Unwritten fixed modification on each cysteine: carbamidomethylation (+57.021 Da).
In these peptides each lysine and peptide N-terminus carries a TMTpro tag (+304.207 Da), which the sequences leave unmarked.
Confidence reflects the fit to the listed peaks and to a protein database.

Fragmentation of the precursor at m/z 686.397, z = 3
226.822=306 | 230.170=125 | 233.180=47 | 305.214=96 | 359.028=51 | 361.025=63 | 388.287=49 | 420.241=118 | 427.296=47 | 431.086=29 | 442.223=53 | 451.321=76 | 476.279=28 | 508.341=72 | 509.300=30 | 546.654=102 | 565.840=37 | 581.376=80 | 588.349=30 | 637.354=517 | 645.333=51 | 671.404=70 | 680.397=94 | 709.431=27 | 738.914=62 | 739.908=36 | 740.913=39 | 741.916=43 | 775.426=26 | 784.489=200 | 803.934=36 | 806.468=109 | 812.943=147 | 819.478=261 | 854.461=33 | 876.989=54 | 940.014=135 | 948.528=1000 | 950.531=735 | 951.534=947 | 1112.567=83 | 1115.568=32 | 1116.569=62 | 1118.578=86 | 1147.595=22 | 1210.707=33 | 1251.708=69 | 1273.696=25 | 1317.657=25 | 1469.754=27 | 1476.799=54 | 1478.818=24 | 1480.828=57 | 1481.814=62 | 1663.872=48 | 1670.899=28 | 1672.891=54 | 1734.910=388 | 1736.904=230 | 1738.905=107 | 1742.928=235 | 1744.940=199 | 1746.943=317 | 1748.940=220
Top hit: DGNKLDLYGK with a sodium ion in place of a proton (+21.982 Da); the site is not settled
Est. probability: 90%
Close rivals: nothing close
Neutral mass: 2056.169 Da
Explained peaks: 637.35 b6++, 819.48 y9++, 784.49 y4, 420.24 b1, 546.65 y9+++, 305.21 tag ion, 680.40 p-H2O+++, 451.32 y1, 508.34 y2, 671.40 y3, 803.93 b9++, 775.43 b8++, 1273.70 b6

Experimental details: Cleavage enzyme: trypsin. Source instrument: Orbitrap Fusion Lumos.